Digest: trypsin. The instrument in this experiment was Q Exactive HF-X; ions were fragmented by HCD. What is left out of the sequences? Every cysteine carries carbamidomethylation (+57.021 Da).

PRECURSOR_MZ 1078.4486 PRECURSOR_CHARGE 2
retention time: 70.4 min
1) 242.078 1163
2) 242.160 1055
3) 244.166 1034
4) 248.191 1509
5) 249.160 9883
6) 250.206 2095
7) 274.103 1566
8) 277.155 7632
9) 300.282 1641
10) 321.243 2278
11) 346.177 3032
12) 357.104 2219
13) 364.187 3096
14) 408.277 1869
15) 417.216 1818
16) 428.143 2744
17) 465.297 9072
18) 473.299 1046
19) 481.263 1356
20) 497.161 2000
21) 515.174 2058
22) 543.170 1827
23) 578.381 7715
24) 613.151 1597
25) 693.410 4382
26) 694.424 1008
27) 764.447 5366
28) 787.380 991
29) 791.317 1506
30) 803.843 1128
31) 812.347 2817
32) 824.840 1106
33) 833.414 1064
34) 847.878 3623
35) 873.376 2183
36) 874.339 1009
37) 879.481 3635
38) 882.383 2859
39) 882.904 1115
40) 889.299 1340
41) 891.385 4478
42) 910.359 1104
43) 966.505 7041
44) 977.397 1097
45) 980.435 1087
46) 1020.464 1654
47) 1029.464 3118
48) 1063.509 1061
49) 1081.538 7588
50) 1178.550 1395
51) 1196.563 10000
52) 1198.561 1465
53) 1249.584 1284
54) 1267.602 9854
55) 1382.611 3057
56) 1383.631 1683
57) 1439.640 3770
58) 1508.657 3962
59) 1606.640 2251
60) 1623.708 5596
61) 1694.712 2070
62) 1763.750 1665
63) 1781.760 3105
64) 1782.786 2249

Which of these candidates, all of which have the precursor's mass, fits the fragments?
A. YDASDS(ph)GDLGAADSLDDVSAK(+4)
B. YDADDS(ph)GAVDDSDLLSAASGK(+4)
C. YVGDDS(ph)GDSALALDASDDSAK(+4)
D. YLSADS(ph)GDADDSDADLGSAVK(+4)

YLSADS(ph)GDADDSDADLGSAVK(+4), candidate D. Matched ions (b and y): 1 for A, 0 for B, 2 for C and 18 for D.

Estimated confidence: 99%
Assigned peaks:
- 250.206: y2
- 321.243: y3
- 408.277: y4
- 465.297: y5
- 578.381: y6
- 693.410: y7
- 764.447: y8
- 879.481: y9
- 966.505: y10
- 1081.538: y11
- 1196.563: y12
- 1267.602: y13
- 1382.611: y14
- 1439.640: y15
- 1606.640: y16
- 277.155: b2
- 364.187: b3
- 889.299: b8
- 1063.509: y11-H2O
- 1178.550: y12-H2O
- 1249.584: y13-H2O
- 1508.657: y16-H3PO4
- 1623.708: y17-H3PO4
- 812.347: y17-H3PO4^2
- 1694.712: y18-H3PO4
- 847.878: y18-H3PO4^2
- 1781.760: y19-H3PO4
- 891.385: y19-H3PO4^2
- 346.177: b3-H2O
- 417.216: b4-H2O
- 791.317: b8-H3PO4
- 977.397: b10-H3PO4
- 249.160: a2
- 1029.464: precursor-H3PO4^2
- 274.103: int SAD